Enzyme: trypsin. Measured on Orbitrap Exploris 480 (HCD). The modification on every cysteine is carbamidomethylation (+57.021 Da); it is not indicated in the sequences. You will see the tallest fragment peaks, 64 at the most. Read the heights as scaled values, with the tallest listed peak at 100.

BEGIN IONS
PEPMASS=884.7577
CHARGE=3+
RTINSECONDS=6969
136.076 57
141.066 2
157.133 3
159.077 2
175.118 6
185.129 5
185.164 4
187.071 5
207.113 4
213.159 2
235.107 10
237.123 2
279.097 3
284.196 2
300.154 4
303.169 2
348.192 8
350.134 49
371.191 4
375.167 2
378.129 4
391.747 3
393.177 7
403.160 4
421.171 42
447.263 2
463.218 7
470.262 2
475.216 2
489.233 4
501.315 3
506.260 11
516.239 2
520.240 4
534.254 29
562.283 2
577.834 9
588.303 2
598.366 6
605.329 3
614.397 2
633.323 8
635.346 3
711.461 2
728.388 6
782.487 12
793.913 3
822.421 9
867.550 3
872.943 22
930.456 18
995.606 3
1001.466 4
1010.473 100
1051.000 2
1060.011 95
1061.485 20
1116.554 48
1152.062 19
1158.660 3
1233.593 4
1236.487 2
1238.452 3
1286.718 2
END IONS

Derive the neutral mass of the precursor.
Mass (neutral) 2651.251 Da, computed as (m/z − 1.00728) × 3.

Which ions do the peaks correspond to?
175.12 y1+
501.32 y5+
614.40 y6+
782.49 y8+
391.75 y8++
577.83 y11++
635.35 y12++
728.39 y13++
793.91 y14++
822.42 y15++
872.94 y16++
930.46 y17++
1010.47 y18++
1060.01 y19++
1116.55 y20++
1152.06 y21++
1233.59 y22++
187.07 b2+
350.13 b3+
421.17 b4+
534.25 b5+
633.32 b6+
1001.47 y18-H2O++
1051.00 y19-H2O++
403.16 b4-H2O+
159.08 a2+
393.18 a4+
506.26 a5+
605.33 a6+
157.13 internal AL-CO
185.13 internal AL
185.16 internal LV-CO
207.11 internal YA-CO
213.16 internal LV
235.11 internal YA
279.10 internal DY
284.20 internal ALV
348.19 internal YAL
447.26 internal YALV
463.22 internal DYAL
136.08 imm Y

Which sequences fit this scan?
ADYALVCDTGMWDRDTPAIAAALR
Chance of being right: 99%

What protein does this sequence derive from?
Peptidase (RL0157, Q1MN06, Rhizobium johnstonii), residues 204 to 227; number of other genes with the same peptide: 17.

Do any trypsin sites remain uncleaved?
Yes; the enzyme missed 1, after R14.

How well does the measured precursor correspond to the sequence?
With a calculated m/z of 884.7563, the error comes to +1.5 ppm.

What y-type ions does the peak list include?
y1, y5, y6, y8, y11, y12, y13, y14, y15, y16, y17, y18, y19, y20, y21 and y22.